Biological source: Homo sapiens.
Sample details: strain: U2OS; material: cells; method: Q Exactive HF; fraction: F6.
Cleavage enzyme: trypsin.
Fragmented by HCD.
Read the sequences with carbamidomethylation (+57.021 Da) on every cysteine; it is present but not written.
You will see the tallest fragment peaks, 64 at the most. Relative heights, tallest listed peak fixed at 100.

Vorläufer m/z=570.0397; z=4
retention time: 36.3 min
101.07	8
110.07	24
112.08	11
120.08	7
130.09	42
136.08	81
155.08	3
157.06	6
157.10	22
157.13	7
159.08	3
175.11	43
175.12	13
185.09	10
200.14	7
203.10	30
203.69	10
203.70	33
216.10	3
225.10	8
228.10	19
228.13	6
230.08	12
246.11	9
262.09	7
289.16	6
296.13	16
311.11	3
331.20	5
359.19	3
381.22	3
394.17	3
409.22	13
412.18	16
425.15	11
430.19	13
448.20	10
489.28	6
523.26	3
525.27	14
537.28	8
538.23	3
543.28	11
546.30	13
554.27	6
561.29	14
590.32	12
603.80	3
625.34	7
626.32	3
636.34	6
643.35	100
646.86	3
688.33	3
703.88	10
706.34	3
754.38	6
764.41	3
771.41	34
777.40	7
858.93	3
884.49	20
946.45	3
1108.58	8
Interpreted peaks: y1 = 175.12, y2 = 289.16, y4 = 489.28, y5 = 546.30, y6 = 643.35, y7 = 771.41, y8 = 884.49, y10 = 1108.58, y11++ = 590.32, y12++ = 646.86, y13++ = 703.88, y14++ = 777.40, y15++ = 858.93, b2 = 203.10, b5 = 448.20, b6 = 561.29, y6-H2O = 625.34, y6-NH3 = 626.32, y7-NH3 = 754.38, b2-H2O = 185.09, b5-H2O = 430.19, b6-H2O = 543.28, b7-H2O = 706.34, a2 = 175.11, int(PG) = 155.08, int(SA) = 159.08, int(NL-CO) = 200.14, int(SH) = 225.10, int(SSA-H2O) = 228.10, int(NL) = 228.13, int(SSA) = 246.11, int(M[+15.9949]N) = 262.09, int(ASH) = 296.13, int(YM[+15.9949]) = 311.11, int(SSAI) = 359.19, int(LASH) = 409.22, int(YM[+15.9949]N) = 425.15, int(IYM[+15.9949]N) = 538.23, imm(Q) = 101.07, imm(H) = 110.07, imm(Y) = 136.08
Best match: TTSSAIYM[+15.9949]NLASHIQPGTVNR
Assignment confidence: firm
Modified residues: oxidation on M8
Elemental formula: C96H157N29O33S
Precursor mass error: +3.4 ppm
Matched intensity: 73%
Cleavages seen: 15 of 20
Source protein: Transcriptional repressor p66-beta (GATAD2B, Q8WXI9)
Species: Homo sapiens
Order not shown by the fragments: S3-A5, S12-H13, T18-V19